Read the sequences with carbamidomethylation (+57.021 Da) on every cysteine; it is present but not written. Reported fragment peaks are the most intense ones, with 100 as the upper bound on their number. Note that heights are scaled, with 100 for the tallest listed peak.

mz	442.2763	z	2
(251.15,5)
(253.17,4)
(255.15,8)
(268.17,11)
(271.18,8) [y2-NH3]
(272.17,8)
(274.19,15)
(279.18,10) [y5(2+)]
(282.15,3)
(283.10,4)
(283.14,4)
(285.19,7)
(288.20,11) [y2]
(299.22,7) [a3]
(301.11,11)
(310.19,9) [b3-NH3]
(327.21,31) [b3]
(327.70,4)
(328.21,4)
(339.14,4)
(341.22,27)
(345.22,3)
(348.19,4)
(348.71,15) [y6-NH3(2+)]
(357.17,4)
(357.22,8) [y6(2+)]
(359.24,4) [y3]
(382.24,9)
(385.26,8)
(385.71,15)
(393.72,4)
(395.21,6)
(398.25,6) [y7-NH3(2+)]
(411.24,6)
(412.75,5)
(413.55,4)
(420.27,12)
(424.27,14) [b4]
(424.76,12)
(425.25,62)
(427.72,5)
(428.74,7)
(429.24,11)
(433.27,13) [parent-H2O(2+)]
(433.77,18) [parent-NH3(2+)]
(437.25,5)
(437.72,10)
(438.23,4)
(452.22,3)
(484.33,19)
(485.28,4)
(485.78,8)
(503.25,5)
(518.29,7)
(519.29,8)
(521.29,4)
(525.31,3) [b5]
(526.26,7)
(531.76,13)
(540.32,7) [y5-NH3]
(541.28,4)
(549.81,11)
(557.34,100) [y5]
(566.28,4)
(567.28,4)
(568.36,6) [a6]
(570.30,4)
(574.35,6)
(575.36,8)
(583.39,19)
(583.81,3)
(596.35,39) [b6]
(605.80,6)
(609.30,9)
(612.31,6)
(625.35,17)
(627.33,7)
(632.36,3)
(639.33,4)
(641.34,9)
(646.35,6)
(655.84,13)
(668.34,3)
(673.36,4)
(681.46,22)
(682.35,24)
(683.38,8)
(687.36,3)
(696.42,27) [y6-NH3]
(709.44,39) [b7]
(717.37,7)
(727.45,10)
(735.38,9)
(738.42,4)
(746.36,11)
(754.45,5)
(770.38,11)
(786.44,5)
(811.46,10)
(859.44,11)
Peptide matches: {"AVRPTALR": "high"}
PTMs: none | Elemental formula: C38H70N14O10 | Monoisotopic mass: 882.5399 Da | Precursor error: -2.1 ppm | Share of listed intensity explained: 35% | Bond coverage: 6 of 7 | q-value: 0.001 | Organism: Myxococcus xanthus | Measured neutral mass: 882.538 Da | Stretches of unproven order: A1-V2

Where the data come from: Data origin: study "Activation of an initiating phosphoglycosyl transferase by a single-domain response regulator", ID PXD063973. The origin of the sample is Myxococcus xanthus DK 1622. Sample conditions: strain: DK1622 background; material: cells. The protease used was trypsin. Instrument: Orbitrap Exploris 480 (fragmentation by HCD).